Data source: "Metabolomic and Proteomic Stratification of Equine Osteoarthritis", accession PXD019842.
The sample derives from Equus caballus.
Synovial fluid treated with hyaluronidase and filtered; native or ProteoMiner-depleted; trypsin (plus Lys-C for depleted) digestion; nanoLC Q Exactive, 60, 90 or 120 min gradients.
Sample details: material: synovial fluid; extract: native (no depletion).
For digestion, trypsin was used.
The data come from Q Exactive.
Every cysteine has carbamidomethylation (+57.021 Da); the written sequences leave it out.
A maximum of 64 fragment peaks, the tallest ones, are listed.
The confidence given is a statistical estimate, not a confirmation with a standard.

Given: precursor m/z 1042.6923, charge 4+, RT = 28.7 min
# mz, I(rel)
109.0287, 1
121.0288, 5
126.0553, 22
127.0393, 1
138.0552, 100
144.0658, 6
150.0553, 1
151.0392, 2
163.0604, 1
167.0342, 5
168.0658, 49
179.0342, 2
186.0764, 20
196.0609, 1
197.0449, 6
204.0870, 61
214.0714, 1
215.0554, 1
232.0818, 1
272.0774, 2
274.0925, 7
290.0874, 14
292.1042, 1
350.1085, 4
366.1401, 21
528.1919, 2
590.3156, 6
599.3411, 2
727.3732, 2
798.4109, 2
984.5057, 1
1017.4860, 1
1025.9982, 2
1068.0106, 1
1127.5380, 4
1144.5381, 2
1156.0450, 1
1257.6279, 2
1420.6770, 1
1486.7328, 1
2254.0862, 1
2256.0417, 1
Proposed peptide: SSLN[Glycan:HexNAc5Hex5NeuAc1]QTYICSVAHPASSTK
ID confidence: strong
Also possible: none found
PTMs: an N-glycan of composition HexNAc5Hex5NeuAc1 on N4
Chemical formula: C167H271N31O89S
Precursor mass error: +1.1 ppm
Intensity explained: 78%
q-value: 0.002
Source protein: Immunoglobulin heavy constant mu (IGHM, H9GZQ9)
Residues: 203-221
Neutral mass: 4166.740 Da
Order not shown by the fragments: S1-T6, S10-V11, P14-K19
Peak identities: 138.0552 HexNAc fragment oxonium; 204.0870 HexNAc oxonium; 168.0658 HexNAc-2H2O oxonium; 366.1401 HexHexNAc oxonium; 186.0764 HexNAc-H2O oxonium; 274.0925 NeuAc-H2O oxonium; 590.3156 y(6); 144.0658 HexNAc fragment oxonium; 1127.5380 Y1^2; 1025.9982 Y0^2; 1257.6279 y(12); 798.4109 y(8); 1144.5381 y(11); 727.3732 y(7); 528.1919 Hex2HexNAc oxonium; 2254.0862 Y1; 292.1042 NeuAc oxonium; 984.5057 y(10); 1420.6770 y(13)